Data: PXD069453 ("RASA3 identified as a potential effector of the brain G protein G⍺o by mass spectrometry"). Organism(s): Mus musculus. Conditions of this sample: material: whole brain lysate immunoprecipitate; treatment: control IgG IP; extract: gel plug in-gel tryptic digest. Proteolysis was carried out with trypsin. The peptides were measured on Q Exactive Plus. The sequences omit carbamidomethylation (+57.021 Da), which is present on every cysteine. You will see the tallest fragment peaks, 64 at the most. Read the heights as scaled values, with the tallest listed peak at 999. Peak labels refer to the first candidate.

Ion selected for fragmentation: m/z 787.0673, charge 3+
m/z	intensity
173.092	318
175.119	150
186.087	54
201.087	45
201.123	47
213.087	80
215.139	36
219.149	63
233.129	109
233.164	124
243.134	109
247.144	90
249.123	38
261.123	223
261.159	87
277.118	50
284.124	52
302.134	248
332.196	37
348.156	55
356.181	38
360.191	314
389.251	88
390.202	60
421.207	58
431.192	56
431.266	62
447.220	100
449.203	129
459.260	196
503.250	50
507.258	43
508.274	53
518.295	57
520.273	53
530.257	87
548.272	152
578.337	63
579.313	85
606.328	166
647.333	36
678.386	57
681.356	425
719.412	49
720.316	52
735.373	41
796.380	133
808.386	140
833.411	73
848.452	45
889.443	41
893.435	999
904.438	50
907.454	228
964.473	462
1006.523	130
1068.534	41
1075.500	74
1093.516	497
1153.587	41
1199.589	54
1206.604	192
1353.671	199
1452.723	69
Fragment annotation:
175.12	y1 +R
389.25	y3 +TL
518.30	y4 +E
681.36	y5 +Y
796.38	y6 +D
893.44	y7 +P
447.22	y7++
964.47	y8 +A
1093.52	y9 +E
1206.60	y10 +I
1353.67	y11 +F
1452.72	y12 +V
173.09	b2 +TA
302.13	b3 +E
449.20	b4 +F
548.27	b5 +V
808.39	b7 +PY
907.45	b8 +V
1006.52	b9 +V
1153.59	b10 +F
1075.50	y9-H2O
284.12	b3-H2O
431.19	b4-H2O
530.26	b5-H2O
889.44	b8-H2O
421.21	a4
520.27	a5
201.09	internal AE
213.09	internal PD
215.14	internal TL
219.15	internal FV-CO
233.13	internal PY-CO
233.16	internal FI-CO
243.13	internal IE
247.14	internal FV
249.12	internal EF-CO
261.12	internal PY
261.16	internal FI
277.12	internal EF
348.16	internal AEF
360.19	internal VPY
390.20	internal FIE
459.26	internal VPYV
507.26	internal FVPY
606.33	internal PYVVF
719.41	internal PYVVFI
Best match: TAEFVPYVVFIEAPDYETLR, 99%
Modified residues: none | Monoisotopic mass: 2358.1784 Da | Intensity explained: 88% | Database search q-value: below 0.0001 | Neutral mass: 2358.180 Da | Stretches of unproven order: T1-A2, P6-Y7, T18-L19